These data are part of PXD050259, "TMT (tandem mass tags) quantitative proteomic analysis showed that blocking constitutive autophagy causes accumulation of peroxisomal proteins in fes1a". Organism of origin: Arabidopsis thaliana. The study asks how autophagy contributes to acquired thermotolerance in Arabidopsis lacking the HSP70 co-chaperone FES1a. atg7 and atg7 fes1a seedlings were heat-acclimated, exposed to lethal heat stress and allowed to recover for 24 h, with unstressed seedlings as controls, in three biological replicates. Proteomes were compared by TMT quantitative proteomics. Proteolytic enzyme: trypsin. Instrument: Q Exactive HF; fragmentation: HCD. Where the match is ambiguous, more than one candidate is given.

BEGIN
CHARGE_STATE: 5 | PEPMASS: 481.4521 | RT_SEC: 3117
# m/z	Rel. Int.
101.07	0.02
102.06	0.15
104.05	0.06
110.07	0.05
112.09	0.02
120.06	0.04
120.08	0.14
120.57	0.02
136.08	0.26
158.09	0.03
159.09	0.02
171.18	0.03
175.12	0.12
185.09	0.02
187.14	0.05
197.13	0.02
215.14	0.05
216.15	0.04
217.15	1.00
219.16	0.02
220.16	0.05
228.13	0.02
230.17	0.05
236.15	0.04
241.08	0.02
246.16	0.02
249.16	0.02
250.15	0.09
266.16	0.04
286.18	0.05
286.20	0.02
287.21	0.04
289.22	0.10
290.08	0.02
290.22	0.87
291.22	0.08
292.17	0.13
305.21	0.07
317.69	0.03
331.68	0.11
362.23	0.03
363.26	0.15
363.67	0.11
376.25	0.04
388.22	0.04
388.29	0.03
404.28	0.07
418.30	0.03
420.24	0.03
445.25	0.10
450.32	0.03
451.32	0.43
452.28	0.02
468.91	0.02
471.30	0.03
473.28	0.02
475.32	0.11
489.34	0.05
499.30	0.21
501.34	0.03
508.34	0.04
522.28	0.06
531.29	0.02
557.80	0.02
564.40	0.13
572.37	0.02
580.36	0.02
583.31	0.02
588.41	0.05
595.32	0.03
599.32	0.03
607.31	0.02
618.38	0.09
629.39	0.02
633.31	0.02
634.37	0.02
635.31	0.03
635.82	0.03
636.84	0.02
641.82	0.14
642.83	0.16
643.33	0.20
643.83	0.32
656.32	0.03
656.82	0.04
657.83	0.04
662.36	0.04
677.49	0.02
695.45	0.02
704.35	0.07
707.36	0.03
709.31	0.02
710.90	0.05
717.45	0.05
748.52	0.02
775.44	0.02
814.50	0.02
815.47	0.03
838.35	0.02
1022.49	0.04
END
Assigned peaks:
m/z 102.06: E immonium
m/z 104.05: M immonium
m/z 110.07: H immonium
m/z 136.08: Y immonium
m/z 250.15: b2++
m/z 305.21: whole tag
m/z 331.68: b3++
m/z 362.23: b1
m/z 388.22: b4++
m/z 445.25: b5++
m/z 451.32: y1
m/z 471.30: a2
m/z 499.30: b2
m/z 522.28: b7-H2O++
m/z 531.29: b7++
m/z 557.80: b8-H2O++
m/z 564.40: y2
m/z 595.32: b9++
m/z 634.37: a3
m/z 636.84: b10-H2O++
m/z 662.36: b3
m/z 695.45: y3
m/z 775.44: b4
Match: [TMTpro]-GHYLNATAGTC[Carbamidomethyl]EEMIK[TMTpro]
Match probability: 50%
Runners-up: [TMTpro]-GHYLNATAGTC[Carbamidomethyl]EEMLK[TMTpro], probability 50%